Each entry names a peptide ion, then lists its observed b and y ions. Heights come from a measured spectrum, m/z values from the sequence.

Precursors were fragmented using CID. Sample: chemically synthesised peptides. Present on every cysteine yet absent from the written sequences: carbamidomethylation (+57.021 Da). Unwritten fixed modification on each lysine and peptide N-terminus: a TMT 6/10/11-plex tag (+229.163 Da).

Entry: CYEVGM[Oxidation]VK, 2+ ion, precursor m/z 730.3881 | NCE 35
376.276	75	y1
389.738	2	y5++
390.201	37	b1
475.344	21	y2
553.264	25	b2
622.380	6	y3
679.401	36	y4
682.307	100	b3
778.469	45	y5
781.375	61	b4
838.397	20	b5
907.512	16	y6
985.432	15	b6
1070.575	22	y7
1084.500	52	b7

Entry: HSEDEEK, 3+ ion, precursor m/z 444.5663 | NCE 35
188.642	2	y1++
227.634	5	b2++
253.163	1	y2++
292.156	25	b3++
317.684	5	y3++
349.669	92	b4++
367.229	23	b1
375.198	12	y4++
376.276	79	y1
414.190	100	b5++
454.261	8	b2
478.712	41	b6++
483.235	2	y6++
505.318	68	y2
583.304	22	b3
634.361	22	y3
698.331	12	b4
749.388	17	y4
827.373	6	b5

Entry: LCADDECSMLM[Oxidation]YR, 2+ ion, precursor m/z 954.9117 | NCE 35
338.182	2	y2
343.254	12	b1
503.285	25	b2
574.322	5	b3
598.302	3	y4
610.741	1	y9++
689.349	58	b4
703.773	3	y11++
729.342	4	y5
783.788	3	y12++
804.376	80	b5
816.374	10	y6
933.419	27	b6
976.405	9	y7
1093.449	8	b7
1105.448	100	y8
1180.481	6	b8
1220.474	33	y9
1311.522	10	b9
1335.501	4	y10
1406.538	21	y11
1424.606	11	b10
1566.569	16	y12
1571.641	6	b11
1734.704	7	b12